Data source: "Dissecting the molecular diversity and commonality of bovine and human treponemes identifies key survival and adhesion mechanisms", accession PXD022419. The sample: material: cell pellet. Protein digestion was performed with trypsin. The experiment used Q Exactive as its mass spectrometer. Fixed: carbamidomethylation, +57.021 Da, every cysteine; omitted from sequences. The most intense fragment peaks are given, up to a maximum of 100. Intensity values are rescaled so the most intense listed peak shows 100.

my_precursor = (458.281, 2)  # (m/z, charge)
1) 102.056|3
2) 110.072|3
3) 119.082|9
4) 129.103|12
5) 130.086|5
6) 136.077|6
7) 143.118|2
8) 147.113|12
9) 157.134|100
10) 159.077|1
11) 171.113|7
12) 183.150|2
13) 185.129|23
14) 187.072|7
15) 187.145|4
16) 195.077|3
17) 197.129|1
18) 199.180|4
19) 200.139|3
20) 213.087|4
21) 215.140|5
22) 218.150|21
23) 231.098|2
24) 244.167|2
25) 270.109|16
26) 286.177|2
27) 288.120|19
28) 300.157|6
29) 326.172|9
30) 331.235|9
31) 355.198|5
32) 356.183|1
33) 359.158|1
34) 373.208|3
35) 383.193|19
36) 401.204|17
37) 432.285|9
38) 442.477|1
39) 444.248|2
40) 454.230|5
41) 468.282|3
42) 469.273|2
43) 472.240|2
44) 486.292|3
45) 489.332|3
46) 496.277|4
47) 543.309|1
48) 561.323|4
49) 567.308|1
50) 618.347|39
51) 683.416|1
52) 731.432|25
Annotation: 147.113 [y1 +K] | 218.150 [y2 +A] | 331.235 [y3 +I] | 432.285 [y4 +T] | 561.323 [y5 +E] | 618.347 [y6 +G] | 731.432 [y7 +I] | 185.129 [b2 +AI] | 129.103 [y1-H2O] | 130.086 [y1-NH3] | 200.139 [y2-H2O] | 157.134 [a2] | 143.118 [int(IG-CO)] | 159.077 [int(GE-CO)] | 171.113 [int(IG)] | 187.072 [int(GE)] | 187.145 [int(TI-CO)] | 197.129 [int(TI-H2O)] | 213.087 [int(ET-H2O)] | 215.140 [int(TI)] | 231.098 [int(ET)] | 270.109 [int(GET-H2O)] | 286.177 [int(TIA)] | 288.120 [int(GET)] | 300.157 [int(IGE)] | 401.204 [int(IGET)] | 102.056 [imm E]
Call: AIIGETIAK
Est. probability: 99%
Modified residues: none | Chemical formula: C41H74N10O13 | Share of listed intensity explained: 79% | Bond coverage: 7 of 8 | Source protein: Efflux ABC transporter, permease protein (FUT82_12185, A0A0B7GX42) | Position in protein: 148-156 | Stretches of unproven order: A1-I2